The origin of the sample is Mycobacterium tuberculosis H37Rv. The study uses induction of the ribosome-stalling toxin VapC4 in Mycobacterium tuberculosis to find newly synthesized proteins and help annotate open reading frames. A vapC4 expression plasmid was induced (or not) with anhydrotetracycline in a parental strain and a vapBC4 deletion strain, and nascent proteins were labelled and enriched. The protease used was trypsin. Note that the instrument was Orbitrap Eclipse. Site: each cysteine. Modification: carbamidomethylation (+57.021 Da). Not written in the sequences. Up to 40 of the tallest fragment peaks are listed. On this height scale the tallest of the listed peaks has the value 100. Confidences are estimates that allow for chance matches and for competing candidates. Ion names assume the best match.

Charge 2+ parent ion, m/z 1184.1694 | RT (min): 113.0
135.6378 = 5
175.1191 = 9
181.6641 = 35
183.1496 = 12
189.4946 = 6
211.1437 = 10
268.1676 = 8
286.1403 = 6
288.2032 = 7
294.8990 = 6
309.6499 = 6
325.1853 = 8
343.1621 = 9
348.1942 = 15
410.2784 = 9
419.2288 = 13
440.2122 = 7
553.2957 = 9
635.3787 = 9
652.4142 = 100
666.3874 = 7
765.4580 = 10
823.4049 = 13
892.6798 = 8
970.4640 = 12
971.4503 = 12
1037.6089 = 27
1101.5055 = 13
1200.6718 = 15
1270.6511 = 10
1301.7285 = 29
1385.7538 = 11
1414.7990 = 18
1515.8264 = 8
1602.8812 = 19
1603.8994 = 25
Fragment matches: 175.1191 = y1, 288.2032 = y2, 652.4142 = y6, 1037.6089 = y10, 1200.6718 = y11, 1301.7285 = y12, 1414.7990 = y13, 1515.8264 = y14, 1602.8812 = y15, 553.2957 = b6, 666.3874 = b7, 765.4580 = b8, 635.3787 = y6-NH3, 183.1496 = internal PI-CO, 211.1437 = internal PI, 268.1676 = internal GPI, 286.1403 = internal DLG, 325.1853 = internal LGGP, 343.1621 = internal DLGG
Likeliest peptide: IDLGGPIVSTLTYGNTIPGPLIR
Probability: 99%
Chemical formula: C108H179N27O32
Monoisotopic mass: 2366.3209 Da
Precursor error: +1.4 ppm
Intensity explained: 61%
Bond coverage: 11 of 22
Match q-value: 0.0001
Taxon: Mycobacterium tuberculosis
Neutral mass: 2366.324 Da
Order taken from the database: I1-P6, G14-I17, P18-L21
Probable second peptide in the scan: ALYAIVPGPGSVVGTAITDNCDYLMFTGSSATGSR, charge 3, m/z 1183.57; its peaks: 348.1942 = b3, 419.2288 = b4, 970.4640 = y10, 1101.5055 = y11